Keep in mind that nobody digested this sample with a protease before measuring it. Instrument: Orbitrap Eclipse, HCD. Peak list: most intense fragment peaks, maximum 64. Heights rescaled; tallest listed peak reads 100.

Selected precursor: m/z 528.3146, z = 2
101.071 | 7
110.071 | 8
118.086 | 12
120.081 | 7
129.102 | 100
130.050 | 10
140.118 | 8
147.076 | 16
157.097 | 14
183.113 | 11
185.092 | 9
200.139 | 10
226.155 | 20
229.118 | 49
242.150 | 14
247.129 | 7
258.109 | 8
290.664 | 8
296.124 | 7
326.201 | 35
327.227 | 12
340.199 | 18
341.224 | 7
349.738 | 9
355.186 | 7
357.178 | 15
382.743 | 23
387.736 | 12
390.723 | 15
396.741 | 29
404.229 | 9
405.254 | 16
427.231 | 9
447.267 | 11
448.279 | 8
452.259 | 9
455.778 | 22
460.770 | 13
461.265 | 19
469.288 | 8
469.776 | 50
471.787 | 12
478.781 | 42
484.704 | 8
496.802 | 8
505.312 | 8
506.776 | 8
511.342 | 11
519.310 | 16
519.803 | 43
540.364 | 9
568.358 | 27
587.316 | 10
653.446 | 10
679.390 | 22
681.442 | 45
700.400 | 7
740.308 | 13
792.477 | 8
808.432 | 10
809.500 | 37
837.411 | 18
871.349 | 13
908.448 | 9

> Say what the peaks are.
- immonium Q, 101.071
- y1, 118.086
- a2, 157.097
- b2, 185.092
- y2-18, 229.118
- internal LQ, 242.150
- y2, 247.129
- internal QE, 258.109
- b6^2, 341.224
- y3-18, 357.178
- b7-17^2, 396.741
- b7^2, 405.254
- b4-17, 452.259
- b8-18^2, 460.770
- b8-17^2, 461.265
- b4, 469.288
- b8^2, 469.776
- precursor-18^2, 519.310
- precursor-17^2, 519.803
- a5, 540.364
- b5, 568.358
- a6, 653.446
- b6, 681.442
- b7-17, 792.477
- b7, 809.500

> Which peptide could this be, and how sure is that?
SPRKVLQEV
Confidence: 99%